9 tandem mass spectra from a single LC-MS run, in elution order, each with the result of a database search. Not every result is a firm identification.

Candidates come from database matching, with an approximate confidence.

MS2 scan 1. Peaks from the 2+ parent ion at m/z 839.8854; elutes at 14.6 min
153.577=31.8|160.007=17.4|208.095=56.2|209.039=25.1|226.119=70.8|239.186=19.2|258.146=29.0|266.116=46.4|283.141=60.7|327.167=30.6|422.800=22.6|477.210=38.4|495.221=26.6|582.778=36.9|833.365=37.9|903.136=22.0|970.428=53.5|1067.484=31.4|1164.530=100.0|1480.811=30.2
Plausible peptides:
  EGPQTPPHGGGEQEEK with an M+2 precursor - highly likely
Mods: none; Explained intensity: 71%; Backbone bonds with an ion: 4 of 15; From protein: Chaperone protein DnaK (hsp70, Q1Q6N6)
Assignments:
833.365	y8
970.428	y9
1067.484	y10
1164.530	y11
582.778	y11 2+
258.146	y2-H2O
477.210	y9-NH3 2+
266.116	b3-H2O
495.221	b5-H2O
226.119	internal PQ
283.141	internal GPQ
327.167	internal PQT

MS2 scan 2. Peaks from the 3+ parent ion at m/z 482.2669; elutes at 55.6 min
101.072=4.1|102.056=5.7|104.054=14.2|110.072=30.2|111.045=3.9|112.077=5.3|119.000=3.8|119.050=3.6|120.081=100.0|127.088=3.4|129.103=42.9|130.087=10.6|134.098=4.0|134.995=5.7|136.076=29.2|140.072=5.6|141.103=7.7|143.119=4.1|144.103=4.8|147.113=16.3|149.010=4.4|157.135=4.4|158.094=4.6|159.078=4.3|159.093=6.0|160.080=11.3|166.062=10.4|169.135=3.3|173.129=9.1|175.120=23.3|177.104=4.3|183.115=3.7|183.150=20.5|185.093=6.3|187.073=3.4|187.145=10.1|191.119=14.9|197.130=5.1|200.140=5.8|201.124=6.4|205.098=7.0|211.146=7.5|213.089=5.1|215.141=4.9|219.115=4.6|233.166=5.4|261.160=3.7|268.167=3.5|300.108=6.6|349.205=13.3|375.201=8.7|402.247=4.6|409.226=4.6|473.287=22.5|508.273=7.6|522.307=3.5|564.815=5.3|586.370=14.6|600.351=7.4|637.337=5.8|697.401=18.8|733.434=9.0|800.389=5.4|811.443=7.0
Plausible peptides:
  FAPLGFNPPKAER with an M+1 precursor - almost certain
Mods: none; Explained intensity: 34%; Backbone bonds with an ion: 8 of 12
Assignments:
175.120	y1
375.201	y3
600.351	y5
697.401	y6
349.205	y6 2+
811.443	y7
508.273	y9 2+
564.815	y10 2+
219.115	b2
158.094	y1-NH3
191.119	a2
268.167	internal PLG
102.056	E immonium
120.081	F immonium

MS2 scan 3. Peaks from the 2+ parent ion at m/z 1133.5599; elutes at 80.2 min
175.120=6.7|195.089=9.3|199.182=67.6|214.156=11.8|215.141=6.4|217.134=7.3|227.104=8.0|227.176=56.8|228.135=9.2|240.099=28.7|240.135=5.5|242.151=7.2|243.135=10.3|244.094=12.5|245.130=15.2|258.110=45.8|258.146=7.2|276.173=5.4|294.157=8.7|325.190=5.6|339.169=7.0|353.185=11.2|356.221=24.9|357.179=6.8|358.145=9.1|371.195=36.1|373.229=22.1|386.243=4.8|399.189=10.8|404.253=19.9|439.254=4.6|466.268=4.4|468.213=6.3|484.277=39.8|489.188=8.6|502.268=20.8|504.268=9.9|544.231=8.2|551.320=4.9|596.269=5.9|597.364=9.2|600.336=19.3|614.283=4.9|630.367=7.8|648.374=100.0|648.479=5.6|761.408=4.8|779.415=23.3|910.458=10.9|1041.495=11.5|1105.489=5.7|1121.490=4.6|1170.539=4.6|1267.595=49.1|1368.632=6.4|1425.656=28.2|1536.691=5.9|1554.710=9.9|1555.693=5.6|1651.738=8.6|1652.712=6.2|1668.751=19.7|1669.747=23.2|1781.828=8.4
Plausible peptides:
  IIEQINEGTPEMMMPFKEK with an M+1 precursor - almost certain
Mods: none; Explained intensity: 85%; Backbone bonds with an ion: 15 of 18
Assignments:
404.253	y3
551.320	y4
648.374	y5
779.415	y6
910.458	y7
1041.495	y8
1170.539	y9
1267.595	y10
1368.632	y11
1425.656	y12
1554.710	y13
1668.751	y14
1781.828	y15
227.176	b2
356.221	b3
484.277	b4
597.364	b5
258.146	y2-H2O
386.243	y3-H2O
630.367	y5-H2O
761.408	y6-H2O
1536.691	y13-H2O
1651.738	y14-NH3
466.268	b4-H2O
199.182	a2
214.156	internal QI-CO
215.141	internal IE-CO
217.134	internal PF-CO
227.104	internal PE
228.135	internal IN
240.099	internal EQ-H2O
242.151	internal QI
243.135	internal IE
244.094	internal NE
245.130	internal PF
258.110	internal EQ
276.173	internal FK
339.169	internal INE-H2O
353.185	internal IEQ-H2O
357.179	internal INE
358.145	internal PEM
371.195	internal IEQ
489.188	internal PEMM
502.268	internal PFKE
504.268	internal MPFK
1669.747	y14 iso1

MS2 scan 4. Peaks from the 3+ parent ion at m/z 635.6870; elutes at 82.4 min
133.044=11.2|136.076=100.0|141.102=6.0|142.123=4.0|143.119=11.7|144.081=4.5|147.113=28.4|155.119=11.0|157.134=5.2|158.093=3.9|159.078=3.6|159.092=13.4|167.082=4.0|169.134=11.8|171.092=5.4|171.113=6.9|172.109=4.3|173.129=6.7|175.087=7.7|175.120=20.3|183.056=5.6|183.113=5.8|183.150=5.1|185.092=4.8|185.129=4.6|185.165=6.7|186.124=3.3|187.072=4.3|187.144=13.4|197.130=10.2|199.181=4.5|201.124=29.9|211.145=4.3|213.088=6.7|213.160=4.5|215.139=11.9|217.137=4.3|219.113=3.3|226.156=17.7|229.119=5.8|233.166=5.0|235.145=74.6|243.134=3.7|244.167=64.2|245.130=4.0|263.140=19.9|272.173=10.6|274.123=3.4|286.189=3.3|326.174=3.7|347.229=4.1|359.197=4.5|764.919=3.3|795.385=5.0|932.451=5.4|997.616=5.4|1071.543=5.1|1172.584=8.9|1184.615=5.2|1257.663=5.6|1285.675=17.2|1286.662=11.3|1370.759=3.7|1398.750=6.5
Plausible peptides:
  YVLTSDDILLREEIPK with an M+1 precursor - more likely than not
Assignments:
147.113	y1
244.167	y2
997.616	y8
764.919	y13 2+
263.140	b2
226.156	y2-H2O
245.130	b2-H2O
235.145	a2
183.150	internal IP-CO
185.165	internal VL-CO
187.144	internal LT-CO
197.130	internal LT-H2O
201.124	internal DI-CO
211.145	internal IP
213.160	internal VL
215.139	internal LT
229.119	internal DI
243.134	internal EI
136.076	Y immonium

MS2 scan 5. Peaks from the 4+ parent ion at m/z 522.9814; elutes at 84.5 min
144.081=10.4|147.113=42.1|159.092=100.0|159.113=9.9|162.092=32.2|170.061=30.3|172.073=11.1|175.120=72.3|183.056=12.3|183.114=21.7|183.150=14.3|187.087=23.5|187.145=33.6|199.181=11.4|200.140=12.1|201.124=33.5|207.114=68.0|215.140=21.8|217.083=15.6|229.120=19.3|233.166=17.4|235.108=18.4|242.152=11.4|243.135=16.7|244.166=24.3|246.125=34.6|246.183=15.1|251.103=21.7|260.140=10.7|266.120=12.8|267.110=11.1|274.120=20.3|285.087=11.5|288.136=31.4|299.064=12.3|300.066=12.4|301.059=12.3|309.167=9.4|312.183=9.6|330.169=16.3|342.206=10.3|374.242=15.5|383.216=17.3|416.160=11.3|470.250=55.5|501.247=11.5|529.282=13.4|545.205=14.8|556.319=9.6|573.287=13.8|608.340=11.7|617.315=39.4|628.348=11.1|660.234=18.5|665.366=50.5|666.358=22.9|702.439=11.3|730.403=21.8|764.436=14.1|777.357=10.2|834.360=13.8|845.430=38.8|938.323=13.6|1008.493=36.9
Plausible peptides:
  FSWDYDEHYDIFSAHR with an M+1 precursor - almost certain
Mods: none; Explained intensity: 38%; Backbone bonds with an ion: 11 of 15
Assignments:
175.120	y1
312.183	y2
383.216	y3
470.250	y4
617.315	y5
309.167	y5 2+
730.403	y6
845.430	y7
1008.493	y8
573.287	y9 2+
834.360	y13 2+
235.108	b2
207.114	a2
416.160	internal HYD
545.205	internal YDEH
159.092	W immonium

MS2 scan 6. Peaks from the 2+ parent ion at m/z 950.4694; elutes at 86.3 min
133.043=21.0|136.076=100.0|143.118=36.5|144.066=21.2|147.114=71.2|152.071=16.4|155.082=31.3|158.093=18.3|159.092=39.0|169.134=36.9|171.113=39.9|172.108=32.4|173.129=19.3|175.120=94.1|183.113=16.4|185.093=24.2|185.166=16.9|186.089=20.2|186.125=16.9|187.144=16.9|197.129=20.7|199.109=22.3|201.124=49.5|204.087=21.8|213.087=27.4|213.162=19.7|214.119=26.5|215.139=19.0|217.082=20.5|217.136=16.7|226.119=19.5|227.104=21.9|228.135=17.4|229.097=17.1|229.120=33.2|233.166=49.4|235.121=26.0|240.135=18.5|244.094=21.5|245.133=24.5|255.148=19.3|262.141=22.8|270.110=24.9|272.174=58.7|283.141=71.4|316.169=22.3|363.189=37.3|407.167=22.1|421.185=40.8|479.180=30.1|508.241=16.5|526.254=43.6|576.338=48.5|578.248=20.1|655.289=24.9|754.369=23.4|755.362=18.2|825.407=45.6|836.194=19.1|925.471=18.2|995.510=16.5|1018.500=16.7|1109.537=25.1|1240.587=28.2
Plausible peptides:
  LFDPGQMNAVAVEYTDK with an M+2 precursor - highly likely
Mods: none; Explained intensity: 32%; Backbone bonds with an ion: 10 of 16; From protein: Protein GrpE (grpE, Q1Q022)
Assignments:
147.114	y1
262.141	y2
363.189	y3
526.254	y4
655.289	y5
754.369	y6
825.407	y7
995.510	y9
1109.537	y10
1240.587	y11
508.241	y4-H2O
233.166	a2
270.110	internal DPG
283.141	internal PGQ
136.076	Y immonium

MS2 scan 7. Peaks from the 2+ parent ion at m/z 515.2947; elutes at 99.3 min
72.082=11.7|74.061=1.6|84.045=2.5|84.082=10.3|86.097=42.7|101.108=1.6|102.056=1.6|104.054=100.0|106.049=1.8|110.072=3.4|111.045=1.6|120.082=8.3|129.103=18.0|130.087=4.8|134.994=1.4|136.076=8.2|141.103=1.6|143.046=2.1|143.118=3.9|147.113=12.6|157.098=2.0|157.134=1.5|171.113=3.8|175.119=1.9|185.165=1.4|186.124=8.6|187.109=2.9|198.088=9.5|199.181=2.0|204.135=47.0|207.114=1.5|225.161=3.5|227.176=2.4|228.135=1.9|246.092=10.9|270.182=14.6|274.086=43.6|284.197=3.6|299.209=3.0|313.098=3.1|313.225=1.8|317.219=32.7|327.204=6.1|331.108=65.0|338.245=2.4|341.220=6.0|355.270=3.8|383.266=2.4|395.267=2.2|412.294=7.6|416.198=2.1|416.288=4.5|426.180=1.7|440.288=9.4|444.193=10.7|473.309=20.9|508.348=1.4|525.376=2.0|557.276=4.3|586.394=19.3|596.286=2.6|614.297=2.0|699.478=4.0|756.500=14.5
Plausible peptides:
  [+27.9949]-GGMGLLGVIGK - highly likely
Mods: formylation on the N-terminus; Explained intensity: 87%; Backbone bonds with an ion: 9 of 10
Assignments:
147.113	y1
204.135	y2
317.219	y3
416.288	y4
473.309	y5
586.394	y6
699.478	y7
756.500	y8
143.046	b2
274.086	b3
331.108	b4
444.193	b5
557.276	b6
614.297	b7
129.103	y1-H2O
130.087	y1-NH3
186.124	y2-H2O
187.109	y2-NH3
299.209	y3-H2O
313.098	b4-H2O
426.180	b5-H2O
596.286	b7-H2O
246.092	a3
416.198	a5
143.118	internal GL-CO
157.098	internal GV
171.113	internal GL
199.181	internal LL-CO
227.176	internal LL
270.182	internal LGV
284.197	internal GLL
327.204	internal GVIG
341.220	internal GLLG
383.266	internal LLGV
72.082	V immonium
84.082	K-NH3 immonium
86.097	L/I immonium
101.108	K immonium
104.054	M immonium

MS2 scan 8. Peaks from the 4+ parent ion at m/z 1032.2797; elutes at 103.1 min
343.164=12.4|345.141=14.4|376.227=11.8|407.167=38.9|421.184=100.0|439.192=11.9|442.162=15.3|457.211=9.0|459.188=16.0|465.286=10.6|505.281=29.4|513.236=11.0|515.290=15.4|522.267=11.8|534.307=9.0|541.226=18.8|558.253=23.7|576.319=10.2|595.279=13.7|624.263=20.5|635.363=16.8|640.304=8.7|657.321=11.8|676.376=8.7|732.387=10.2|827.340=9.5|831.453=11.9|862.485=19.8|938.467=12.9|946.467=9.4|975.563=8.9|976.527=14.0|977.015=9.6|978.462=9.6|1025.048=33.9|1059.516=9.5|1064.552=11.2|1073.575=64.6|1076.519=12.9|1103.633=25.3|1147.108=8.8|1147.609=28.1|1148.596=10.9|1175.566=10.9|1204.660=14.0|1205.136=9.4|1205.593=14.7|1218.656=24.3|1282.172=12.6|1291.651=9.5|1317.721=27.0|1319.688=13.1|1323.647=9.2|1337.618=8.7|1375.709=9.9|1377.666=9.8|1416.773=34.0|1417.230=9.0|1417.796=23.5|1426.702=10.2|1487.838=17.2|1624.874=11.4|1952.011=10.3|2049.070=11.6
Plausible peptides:
  TNENVVVFLEKVDNNDFPPPTEHAVVDQLNLTYVPR with an M+3 precursor - about even
  TNENVVVFLEKVDN[+0.9840]NDFPPPTEHAVVDQLNLTYVPR with an M+2 precursor - less likely
  TNENVVVFLEKVDNN[+0.9840]DFPPPTEHAVVDQLNLTYVPR with an M+2 precursor - less likely
Assignments (first sequence):
534.307	y4
635.363	y5
862.485	y7
975.563	y8
1103.633	y9
1218.656	y10
1317.721	y11
1416.773	y12
1487.838	y13
1624.874	y14
1952.011	y17
976.527	y17 2+
2049.070	y18
1025.048	y18 2+
1073.575	y19 2+
1147.108	y20 2+
345.141	b3
459.188	b4
558.253	b5
657.321	b6
1064.552	y19-H2O 2+
442.162	b4-NH3
541.226	b5-NH3
640.304	b6-NH3
343.164	internal ENV
457.211	internal DFPP
1147.609	y20 2+ iso1

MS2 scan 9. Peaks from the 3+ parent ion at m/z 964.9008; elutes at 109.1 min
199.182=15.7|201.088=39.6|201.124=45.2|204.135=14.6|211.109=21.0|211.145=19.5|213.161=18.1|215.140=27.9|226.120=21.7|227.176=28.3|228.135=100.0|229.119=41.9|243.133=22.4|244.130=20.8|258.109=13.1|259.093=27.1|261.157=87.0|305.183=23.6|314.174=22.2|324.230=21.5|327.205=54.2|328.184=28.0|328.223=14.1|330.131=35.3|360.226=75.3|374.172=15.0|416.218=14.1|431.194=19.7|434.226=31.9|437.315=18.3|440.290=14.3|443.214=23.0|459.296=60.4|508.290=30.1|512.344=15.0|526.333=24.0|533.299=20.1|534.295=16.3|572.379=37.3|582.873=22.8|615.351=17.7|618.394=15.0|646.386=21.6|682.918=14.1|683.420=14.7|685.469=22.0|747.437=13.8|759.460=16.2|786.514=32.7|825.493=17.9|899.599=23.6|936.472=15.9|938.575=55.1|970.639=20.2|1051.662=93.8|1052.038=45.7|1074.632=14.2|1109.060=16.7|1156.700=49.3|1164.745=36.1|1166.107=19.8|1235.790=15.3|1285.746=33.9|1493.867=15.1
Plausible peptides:
  ISQTGKPLLIIAEEIEGEALTLLVVNK with an M+1 precursor - almost certain
Mods: none; Explained intensity: 65%; Backbone bonds with an ion: 19 of 26
Assignments:
261.157	y2
360.226	y3
459.296	y4
572.379	y5
685.469	y6
786.514	y7
899.599	y8
970.639	y9
1156.700	y11
1285.746	y12
201.124	b2
615.351	b6
825.493	b8
938.575	b9
1051.662	b10
526.333	b10 2+
1164.745	b11
582.873	b11 2+
1235.790	b12
618.394	b12 2+
682.918	b13 2+
1493.867	b14
747.437	b14 2+
244.130	y2-NH3
199.182	internal LL-CO
201.088	internal AE
211.145	internal PL
213.161	internal LV
215.140	internal LT
227.176	internal LL
258.109	internal GEA
259.093	internal EE
314.174	internal IAE
324.230	internal PLL
328.223	internal LTL
330.131	internal AEE
374.172	internal SQTG
437.315	internal PLLI
443.214	internal IAEE
683.420	b13 2+ iso1

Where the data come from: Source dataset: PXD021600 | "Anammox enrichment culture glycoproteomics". Organisms in this study: Candidatus Kuenenia stuttgartensis and Candidatus Brocadia sapporoensis. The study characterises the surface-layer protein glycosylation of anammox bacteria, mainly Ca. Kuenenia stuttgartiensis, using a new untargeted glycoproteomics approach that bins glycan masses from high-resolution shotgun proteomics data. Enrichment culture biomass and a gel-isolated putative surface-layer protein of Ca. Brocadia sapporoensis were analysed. Experimental condition: material: enrichment culture biomass. The enzyme used for digestion was trypsin. The mass spectrometer used was Q Exactive, with HCD as the fragmentation method.